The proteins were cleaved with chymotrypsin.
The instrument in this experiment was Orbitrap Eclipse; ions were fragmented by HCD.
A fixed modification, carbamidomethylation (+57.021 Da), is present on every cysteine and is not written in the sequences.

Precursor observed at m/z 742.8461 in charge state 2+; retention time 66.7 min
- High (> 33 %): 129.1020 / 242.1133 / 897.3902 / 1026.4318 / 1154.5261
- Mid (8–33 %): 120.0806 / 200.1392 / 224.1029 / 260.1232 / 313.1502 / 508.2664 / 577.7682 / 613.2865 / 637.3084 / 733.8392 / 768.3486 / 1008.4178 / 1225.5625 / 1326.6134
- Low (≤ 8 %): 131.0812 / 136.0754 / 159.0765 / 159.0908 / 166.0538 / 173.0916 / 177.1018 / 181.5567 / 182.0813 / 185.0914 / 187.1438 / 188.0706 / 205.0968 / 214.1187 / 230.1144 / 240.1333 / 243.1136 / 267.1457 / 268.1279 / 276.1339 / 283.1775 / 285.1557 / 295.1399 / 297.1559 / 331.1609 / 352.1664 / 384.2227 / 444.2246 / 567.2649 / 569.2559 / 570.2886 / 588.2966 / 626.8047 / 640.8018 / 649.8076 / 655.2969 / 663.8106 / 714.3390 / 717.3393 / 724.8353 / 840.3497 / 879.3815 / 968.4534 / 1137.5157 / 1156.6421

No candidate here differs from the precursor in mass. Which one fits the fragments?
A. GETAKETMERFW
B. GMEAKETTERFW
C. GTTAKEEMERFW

C = GTTAKEEMERFW.

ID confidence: 99%
Peak assignments: F immonium (120.0806); a2+ (131.0812); b2+ (159.0765); W immonium (159.0908); internal-TA (173.0916); internal-AK (200.1392); y1+ (205.0968); b3-H2O+ (242.1133); b3+ (260.1232); b4-H2O+ (313.1502); b4+ (331.1609); y2+ (352.1664); y3+ (508.2664); b10++ (567.2649); y8-NH3++ (569.2559); b6-H2O+ (570.2886); y8++ (577.7682); b6+ (588.2966); y9++ (613.2865); y4+ (637.3084); b11++ (640.8018); y10-NH3++ (655.2969); y10++ (663.8106); y11++ (714.3390); b7+ (717.3393); prec-H2O++ (733.8392); y5+ (768.3486); y6-H2O+ (879.3815); y6+ (897.3902); y7-H2O+ (1008.4178); y7+ (1026.4318); y8+ (1154.5261); y9+ (1225.5625); y10+ (1326.6134)